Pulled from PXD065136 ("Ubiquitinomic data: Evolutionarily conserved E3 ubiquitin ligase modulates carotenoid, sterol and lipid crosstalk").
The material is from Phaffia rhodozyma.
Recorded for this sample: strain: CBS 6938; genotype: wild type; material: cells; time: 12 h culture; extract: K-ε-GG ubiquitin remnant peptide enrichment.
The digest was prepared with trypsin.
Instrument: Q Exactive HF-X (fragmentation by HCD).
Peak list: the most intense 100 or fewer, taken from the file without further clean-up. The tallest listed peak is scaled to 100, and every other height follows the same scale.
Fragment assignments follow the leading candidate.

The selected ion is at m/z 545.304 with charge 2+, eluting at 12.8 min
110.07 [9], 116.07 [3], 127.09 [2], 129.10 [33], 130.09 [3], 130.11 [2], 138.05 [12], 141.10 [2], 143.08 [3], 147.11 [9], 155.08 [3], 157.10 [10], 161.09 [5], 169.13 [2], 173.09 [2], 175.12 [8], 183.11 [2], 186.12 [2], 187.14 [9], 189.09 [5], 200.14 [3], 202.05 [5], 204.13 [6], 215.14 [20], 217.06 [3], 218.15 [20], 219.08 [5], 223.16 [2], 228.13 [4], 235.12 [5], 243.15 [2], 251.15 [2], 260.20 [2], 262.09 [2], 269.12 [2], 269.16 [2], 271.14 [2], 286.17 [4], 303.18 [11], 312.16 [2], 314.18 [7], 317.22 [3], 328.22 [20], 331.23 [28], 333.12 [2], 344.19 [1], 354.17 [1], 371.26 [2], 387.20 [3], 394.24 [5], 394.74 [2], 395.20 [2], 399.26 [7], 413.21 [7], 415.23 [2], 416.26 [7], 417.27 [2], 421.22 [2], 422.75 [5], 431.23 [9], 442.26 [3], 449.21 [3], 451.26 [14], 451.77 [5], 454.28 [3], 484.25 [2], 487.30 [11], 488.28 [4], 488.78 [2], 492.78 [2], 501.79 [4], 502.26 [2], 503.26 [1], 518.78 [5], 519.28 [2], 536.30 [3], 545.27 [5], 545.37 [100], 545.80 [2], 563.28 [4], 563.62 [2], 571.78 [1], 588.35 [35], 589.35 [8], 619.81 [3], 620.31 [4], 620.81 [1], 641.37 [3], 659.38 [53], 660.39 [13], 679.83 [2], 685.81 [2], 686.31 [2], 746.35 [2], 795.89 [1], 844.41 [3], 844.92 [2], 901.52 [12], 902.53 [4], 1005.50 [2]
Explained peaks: y1 (175.12); y3 (303.18); y4 (416.26); y5 (487.30); y6 (588.35); y7 (659.38); y8 (901.52); y8++ (451.26); y9++ (501.79); b2 (189.09); b3 (431.23); y7-H2O (641.37); y8-H2O++ (442.26); y9-H2O++ (492.78); b3-H2O (413.21); b4-H2O (484.25); a2 (161.09); prec-H2O++ (536.30); int(TAL) (286.17); int(TK(gg)A) (415.23); y4 M+1 (417.27); y8++ M+1 (451.77); y6 M+1 (589.35); y7 M+1 (660.39); y8 M+1 (902.53)
Candidates: {"STK(gg)ATALGAR": "99%"}
Chemical formula: C44H80N16O16
Matched intensity: 34%
Bonds covered: 8 of 9
Protein match: 60S ribosomal protein L13 (A0A0F7SPD5)
Species: Phaffia rhodozyma